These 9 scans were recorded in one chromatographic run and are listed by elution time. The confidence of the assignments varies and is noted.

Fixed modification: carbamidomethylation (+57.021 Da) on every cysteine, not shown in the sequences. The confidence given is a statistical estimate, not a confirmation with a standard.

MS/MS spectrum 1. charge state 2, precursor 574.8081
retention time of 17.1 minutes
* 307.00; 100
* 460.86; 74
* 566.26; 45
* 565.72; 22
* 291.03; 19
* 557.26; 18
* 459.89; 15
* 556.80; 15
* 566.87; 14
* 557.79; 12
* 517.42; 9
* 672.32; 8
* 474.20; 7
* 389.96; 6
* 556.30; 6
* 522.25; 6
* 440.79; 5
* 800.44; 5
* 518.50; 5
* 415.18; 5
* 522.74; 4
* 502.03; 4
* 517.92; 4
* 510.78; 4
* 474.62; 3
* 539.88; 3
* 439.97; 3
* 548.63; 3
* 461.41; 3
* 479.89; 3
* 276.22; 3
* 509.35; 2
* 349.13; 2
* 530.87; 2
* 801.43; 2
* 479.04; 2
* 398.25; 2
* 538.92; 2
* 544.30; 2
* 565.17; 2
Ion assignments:
mz,ion
415.18,y4
672.32,y6 +KE
800.44,y7 +K
474.20,y8^2+ +F
517.92,y9^2+ +S
349.13,b3 +NSF
565.72,p-H2O^2+
801.43,y7 M+1
Proposed peptides:
1) NSFKKENGPK: 98%

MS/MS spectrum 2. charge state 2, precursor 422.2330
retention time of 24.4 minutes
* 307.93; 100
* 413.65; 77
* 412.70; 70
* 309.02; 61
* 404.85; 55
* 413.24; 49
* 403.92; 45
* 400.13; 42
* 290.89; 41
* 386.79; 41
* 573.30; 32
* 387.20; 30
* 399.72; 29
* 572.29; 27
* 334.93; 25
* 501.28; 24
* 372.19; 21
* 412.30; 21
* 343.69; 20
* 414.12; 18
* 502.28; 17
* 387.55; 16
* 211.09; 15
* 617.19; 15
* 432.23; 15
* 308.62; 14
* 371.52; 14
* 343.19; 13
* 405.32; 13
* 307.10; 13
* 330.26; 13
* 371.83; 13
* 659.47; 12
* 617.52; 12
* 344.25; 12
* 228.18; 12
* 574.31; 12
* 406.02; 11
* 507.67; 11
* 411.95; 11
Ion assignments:
mz,ion
573.30,y5
343.69,y6^2+ +L
400.13,b3 +[+42.0106]-DLE
372.19,a3
413.24,p-H2O^2+
574.31,y5 M+1
Proposed peptides:
1) [+42.0106]-DLEIVGR: 30%
2) something else: 70%

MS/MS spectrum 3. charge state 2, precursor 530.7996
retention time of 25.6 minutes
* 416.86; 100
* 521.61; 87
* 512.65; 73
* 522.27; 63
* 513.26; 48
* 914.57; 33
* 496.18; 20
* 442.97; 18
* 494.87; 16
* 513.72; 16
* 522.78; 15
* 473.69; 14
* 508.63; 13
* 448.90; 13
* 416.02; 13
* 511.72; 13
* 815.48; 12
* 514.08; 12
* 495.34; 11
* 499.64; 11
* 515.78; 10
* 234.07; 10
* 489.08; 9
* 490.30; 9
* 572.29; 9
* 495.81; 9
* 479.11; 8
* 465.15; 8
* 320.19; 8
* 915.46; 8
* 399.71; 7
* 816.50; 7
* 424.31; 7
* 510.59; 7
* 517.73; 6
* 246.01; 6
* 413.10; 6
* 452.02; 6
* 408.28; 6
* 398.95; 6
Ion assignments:
mz,ion
246.01,y2 +VK
572.29,y5 +PQT
473.69,y8^2+ +AFR
489.08,b4
815.48,b7 +PQT
408.28,b7^2+
914.57,b8 +V
521.61,p-H2O^2+
816.50,b7 M+1
915.46,b8 M+1
Proposed peptides:
1) NAFRPQTVK: 45%
2) something else: 55%

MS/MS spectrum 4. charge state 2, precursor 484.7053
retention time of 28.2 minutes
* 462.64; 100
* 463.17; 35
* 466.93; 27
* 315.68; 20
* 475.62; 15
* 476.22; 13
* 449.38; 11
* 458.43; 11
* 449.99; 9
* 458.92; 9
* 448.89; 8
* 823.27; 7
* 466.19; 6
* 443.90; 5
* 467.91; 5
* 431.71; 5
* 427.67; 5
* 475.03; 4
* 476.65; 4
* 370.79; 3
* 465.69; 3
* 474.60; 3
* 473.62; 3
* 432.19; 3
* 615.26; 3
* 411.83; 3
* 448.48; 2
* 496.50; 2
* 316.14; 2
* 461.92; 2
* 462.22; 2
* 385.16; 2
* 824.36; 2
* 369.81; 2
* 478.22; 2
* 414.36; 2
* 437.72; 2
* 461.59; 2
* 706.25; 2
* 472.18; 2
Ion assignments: nothing assigned
Proposed peptides: no reliable match

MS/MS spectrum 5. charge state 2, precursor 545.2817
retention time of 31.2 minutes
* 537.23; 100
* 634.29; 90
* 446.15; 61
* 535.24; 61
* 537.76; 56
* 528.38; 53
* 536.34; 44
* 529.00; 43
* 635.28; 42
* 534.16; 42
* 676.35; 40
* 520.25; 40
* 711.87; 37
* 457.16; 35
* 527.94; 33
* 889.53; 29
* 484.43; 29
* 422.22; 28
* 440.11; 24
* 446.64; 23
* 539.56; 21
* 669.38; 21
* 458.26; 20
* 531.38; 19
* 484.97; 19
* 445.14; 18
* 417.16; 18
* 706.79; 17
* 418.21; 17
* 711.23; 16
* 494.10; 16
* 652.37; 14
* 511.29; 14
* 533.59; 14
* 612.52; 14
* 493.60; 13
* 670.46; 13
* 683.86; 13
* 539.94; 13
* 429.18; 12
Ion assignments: nothing assigned
Proposed peptides: unassigned

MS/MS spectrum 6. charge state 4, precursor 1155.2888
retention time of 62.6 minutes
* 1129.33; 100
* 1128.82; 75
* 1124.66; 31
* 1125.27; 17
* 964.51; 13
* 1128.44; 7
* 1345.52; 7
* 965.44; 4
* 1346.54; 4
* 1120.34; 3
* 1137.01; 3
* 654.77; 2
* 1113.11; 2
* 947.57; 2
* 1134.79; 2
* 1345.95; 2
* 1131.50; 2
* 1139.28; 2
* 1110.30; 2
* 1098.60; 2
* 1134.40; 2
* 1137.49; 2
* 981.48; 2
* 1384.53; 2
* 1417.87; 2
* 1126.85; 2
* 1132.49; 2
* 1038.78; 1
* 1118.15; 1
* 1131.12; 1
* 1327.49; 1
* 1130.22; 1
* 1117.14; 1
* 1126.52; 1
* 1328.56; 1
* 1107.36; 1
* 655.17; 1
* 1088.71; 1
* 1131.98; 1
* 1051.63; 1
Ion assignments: nothing assigned
Proposed peptides: unidentified

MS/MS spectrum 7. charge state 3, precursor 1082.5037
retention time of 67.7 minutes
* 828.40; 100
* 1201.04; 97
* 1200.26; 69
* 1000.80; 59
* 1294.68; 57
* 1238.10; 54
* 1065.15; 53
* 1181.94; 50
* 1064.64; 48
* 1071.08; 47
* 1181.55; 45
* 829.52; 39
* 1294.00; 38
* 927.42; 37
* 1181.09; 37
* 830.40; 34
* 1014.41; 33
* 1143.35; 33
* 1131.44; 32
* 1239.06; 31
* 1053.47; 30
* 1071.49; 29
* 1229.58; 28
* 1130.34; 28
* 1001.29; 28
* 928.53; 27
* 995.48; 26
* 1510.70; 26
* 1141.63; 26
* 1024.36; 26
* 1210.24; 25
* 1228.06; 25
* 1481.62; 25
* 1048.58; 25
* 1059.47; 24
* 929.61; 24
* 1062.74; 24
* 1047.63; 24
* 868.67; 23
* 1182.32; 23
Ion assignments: nothing assigned
Proposed peptides: no reliable match

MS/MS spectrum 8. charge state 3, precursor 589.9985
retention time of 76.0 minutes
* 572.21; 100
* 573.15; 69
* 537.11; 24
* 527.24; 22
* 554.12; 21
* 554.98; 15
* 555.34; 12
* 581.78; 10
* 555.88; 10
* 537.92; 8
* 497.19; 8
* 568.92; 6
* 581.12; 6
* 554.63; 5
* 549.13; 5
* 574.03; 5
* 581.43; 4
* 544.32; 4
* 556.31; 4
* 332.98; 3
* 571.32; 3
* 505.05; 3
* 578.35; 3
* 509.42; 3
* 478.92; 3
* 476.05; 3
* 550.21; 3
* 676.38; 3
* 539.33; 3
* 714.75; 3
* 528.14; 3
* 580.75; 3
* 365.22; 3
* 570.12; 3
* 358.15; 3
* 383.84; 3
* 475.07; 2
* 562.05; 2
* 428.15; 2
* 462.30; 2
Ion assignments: nothing assigned
Proposed peptides: unidentified

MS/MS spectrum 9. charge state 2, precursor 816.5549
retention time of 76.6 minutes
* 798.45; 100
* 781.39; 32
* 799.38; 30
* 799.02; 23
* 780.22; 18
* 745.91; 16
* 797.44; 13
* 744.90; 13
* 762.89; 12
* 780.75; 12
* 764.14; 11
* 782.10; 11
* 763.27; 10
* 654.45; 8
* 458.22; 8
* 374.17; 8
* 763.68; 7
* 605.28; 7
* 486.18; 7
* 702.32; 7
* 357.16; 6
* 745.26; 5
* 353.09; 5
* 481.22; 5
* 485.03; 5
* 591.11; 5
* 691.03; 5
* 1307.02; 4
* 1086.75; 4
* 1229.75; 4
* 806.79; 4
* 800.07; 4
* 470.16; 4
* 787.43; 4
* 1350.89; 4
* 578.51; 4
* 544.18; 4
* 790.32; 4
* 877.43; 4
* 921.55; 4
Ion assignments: nothing assigned
Proposed peptides: no confident match

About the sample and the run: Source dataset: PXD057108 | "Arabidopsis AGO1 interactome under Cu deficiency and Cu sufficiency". Organism(s): Arabidopsis thaliana. Experimental condition: strain: Col-0; material: seedlings; time: 12 days growth; extract: Strep-Tactin affinity purification of TST-AGO1 complexes. Proteolysis was carried out with trypsin. MS/MS on Orbitrap Fusion, fragmentation by CID. MS2 resolution: low (0.5 m/z tolerance).